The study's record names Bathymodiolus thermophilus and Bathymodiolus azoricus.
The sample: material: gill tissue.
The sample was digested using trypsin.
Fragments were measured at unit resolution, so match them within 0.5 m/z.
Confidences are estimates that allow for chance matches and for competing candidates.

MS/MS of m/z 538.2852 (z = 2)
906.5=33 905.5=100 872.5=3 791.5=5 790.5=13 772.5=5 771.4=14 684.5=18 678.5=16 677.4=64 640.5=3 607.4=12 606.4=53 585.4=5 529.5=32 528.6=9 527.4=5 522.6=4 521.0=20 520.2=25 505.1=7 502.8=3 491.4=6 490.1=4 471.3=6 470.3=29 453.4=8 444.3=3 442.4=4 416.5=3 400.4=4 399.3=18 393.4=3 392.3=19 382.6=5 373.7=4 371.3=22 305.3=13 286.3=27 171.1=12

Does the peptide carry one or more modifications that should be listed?
The answer is no.

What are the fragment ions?
305.3 (y3 +TGK) | 392.3 (y4 +S) | 491.4 (y5 +V) | 606.4 (y6 +D) | 677.4 (y7 +A) | 790.5 (y8 +L) | 905.5 (y9 +D) | 453.4 (y9++) | 502.8 (y10++ +V) | 171.1 (b2 +AV) | 286.3 (b3 +D) | 399.3 (b4 +L) | 470.3 (b5 +A) | 585.4 (b6 +D) | 684.5 (b7 +V) | 771.4 (b8 +S) | 872.5 (b9 +T) | 444.3 (y9-H2O++) | 371.3 (a4) | 442.4 (a5) | 529.5 (precursor-H2O++) | 393.4 (y4 iso1) | 400.4 (b4 iso1) | 471.3 (b5 iso1) | 607.4 (y6 iso1) | 678.5 (y7 iso1) | 791.5 (y8 iso1) | 906.5 (y9 iso1)

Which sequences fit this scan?
1) AVDLADVSTGK (confidence 99%)

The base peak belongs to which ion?
m/z: 905.5 | Ion: y9 | Description: the last 9 residues (DLADVSTGK), charge 1+